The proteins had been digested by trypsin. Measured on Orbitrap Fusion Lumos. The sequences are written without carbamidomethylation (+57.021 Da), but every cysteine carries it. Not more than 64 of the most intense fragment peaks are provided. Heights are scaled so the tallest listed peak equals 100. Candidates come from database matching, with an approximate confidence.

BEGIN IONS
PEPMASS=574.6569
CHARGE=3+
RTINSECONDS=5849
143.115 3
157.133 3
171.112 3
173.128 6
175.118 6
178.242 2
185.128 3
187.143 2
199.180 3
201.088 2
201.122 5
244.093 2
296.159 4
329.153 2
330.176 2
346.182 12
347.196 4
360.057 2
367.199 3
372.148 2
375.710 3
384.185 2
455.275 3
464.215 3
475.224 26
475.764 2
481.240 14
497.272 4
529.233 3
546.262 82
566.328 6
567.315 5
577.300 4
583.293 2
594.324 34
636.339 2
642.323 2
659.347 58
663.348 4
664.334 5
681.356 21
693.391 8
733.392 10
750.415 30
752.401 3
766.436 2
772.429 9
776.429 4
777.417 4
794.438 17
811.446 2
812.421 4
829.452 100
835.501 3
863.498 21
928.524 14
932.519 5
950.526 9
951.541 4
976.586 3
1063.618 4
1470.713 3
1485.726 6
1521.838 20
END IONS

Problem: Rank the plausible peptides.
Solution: LSPPTANLVGLLAENGR
Confidence: 99%
Runners-up: none

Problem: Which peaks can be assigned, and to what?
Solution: y1 175.118, y3 346.182, y4 475.224, y5 546.262, y6 659.347, y6 2+ 330.176, y7 772.429, y8 829.452, y9 928.524, y15 1521.838, b2 201.122, b6 567.315, b7 681.356, b8 794.438, b10 950.526, b11 1063.618, y3-NH3 329.153, y5-NH3 529.233, y6-NH3 642.323, y8-H2O 811.446, y8-NH3 812.421, b7-H2O 663.348, b7-NH3 664.334, b8-H2O 776.429, b8-NH3 777.417, b10-H2O 932.519, a2 173.128, int LA-CO 157.133, int GL 171.112, int LA 185.128, int AE 201.088, int EN 244.093, int PPT 296.159, int PPTA 367.199, int AENG 372.148, int PTAN 384.185, int PPTAN 481.240, int PTANL 497.272, int PPTANL 594.324

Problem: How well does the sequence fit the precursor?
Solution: The theoretical value, m/z 574.6563, yields a relative error of +1.0 ppm.